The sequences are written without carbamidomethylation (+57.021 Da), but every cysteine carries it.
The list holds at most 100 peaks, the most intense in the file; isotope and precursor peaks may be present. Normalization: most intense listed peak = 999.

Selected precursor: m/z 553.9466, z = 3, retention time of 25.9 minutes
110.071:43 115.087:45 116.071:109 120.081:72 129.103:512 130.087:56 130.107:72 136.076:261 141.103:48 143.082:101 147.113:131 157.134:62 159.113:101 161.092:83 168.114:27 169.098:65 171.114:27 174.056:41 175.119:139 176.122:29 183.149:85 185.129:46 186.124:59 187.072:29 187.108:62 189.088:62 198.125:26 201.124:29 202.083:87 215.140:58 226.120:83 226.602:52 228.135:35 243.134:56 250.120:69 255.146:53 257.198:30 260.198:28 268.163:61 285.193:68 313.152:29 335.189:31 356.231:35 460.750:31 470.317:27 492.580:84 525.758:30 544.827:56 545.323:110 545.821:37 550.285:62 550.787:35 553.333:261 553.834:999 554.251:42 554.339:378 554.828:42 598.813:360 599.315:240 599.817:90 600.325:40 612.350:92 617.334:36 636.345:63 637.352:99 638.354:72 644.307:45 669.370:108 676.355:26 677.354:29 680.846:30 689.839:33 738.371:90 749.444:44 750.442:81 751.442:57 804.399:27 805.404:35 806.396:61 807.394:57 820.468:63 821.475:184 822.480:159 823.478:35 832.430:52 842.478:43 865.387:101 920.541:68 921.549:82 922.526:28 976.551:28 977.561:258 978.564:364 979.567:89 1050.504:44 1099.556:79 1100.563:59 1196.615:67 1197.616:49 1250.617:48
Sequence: VSNYPPCPKPEMIK [high, 99%]
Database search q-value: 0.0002; Neutral mass: 1658.818 Da; Residues whose order the peaks leave open: V1-S2, N3-Y4, P6-C7, P8-K9, P10-M12
Ions assigned:
  129.103 y(1)-H2O
  130.087 y(1)-NH3
  130.107 y(1)-H2O isotope
  136.076 imm(Y)
  147.113 y(1)
  159.113 a(2)
  169.098 b(2)-H2O
  187.108 b(2)
  260.198 y(2)
  550.285 y(9) 2+
  550.787 y(9) 2+ isotope
  598.813 y(10) 2+
  599.315 y(10) 2+ isotope
  599.817 y(10) 2+ 2nd isotope
  617.334 y(5)
  842.478 y(7)
  1099.556 y(9)
  1100.563 y(9) isotope
  1196.615 y(10)
  1197.616 y(10) isotope

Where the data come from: Organism of origin: Arabidopsis thaliana. Conditions of this sample: strain: Col-0; genotype: wild type; treatment: 15N metabolic labelling. Proteins were digested with trypsin. Instrument used: Orbitrap Exploris 240. Fragmentation used: HCD.